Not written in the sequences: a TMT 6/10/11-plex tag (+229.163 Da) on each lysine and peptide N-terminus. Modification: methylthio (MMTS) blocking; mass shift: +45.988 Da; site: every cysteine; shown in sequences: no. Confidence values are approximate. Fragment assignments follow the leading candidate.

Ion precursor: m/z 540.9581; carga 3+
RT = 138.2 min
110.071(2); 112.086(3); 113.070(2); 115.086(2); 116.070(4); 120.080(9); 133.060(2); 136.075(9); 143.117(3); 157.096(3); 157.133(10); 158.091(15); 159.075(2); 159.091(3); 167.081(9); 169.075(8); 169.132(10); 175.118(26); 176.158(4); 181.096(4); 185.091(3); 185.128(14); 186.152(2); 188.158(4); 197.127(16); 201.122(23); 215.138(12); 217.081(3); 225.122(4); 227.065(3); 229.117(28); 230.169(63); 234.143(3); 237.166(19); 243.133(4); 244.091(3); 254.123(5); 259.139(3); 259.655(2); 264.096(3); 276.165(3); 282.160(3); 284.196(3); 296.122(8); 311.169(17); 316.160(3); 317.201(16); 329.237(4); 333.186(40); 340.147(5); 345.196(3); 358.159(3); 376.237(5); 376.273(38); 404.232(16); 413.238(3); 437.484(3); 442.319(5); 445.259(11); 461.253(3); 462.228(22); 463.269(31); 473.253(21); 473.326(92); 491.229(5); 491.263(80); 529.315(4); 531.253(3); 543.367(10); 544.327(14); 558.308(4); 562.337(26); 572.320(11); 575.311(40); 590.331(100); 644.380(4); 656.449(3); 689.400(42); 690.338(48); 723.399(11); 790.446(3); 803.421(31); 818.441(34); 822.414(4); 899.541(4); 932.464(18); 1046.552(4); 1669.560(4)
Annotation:
175.118,y1 +R
276.165,y2 +T
333.186,y3 +G
462.228,y4 +E
575.311,y5 +L
690.338,y6 +D
803.421,y7 +L
932.464,y8 +E
317.201,b1 +S
404.232,b2 +S
491.263,b3 +S
590.331,b4 +V
689.400,b5 +V
818.441,b6 +E
1046.552,b8 +LD
158.091,y1-NH3
259.139,y2-NH3
316.160,y3-NH3
473.253,b3-H2O
572.320,b4-H2O
376.237,a2
463.269,a3
562.337,a4
790.446,a6
159.075,internal GT
201.122,internal VE-CO
215.138,internal EL-CO
225.122,internal EL-H2O
229.117,internal VE
243.133,internal EL
340.147,internal ELD-H2O
358.159,internal ELD
112.086,R-NH3 immonium
230.169,intact tag
Assignment: SSSVVELDLEGTR (confidence 99%)
Modified residues: only the fixed ones; Elemental formula: C65[13C]4H118N17[15N]O26; Theoretical neutral mass: 1619.8569 Da; Mass error: -2.7 ppm; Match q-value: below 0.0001; Neutral mass: 1619.852 Da; Order taken from the database: none

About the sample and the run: Species listed for the study: Mus musculus and Rattus norvegicus. Digestion of the proteins employed trypsin. What were the spectra measured on? Q Exactive HF.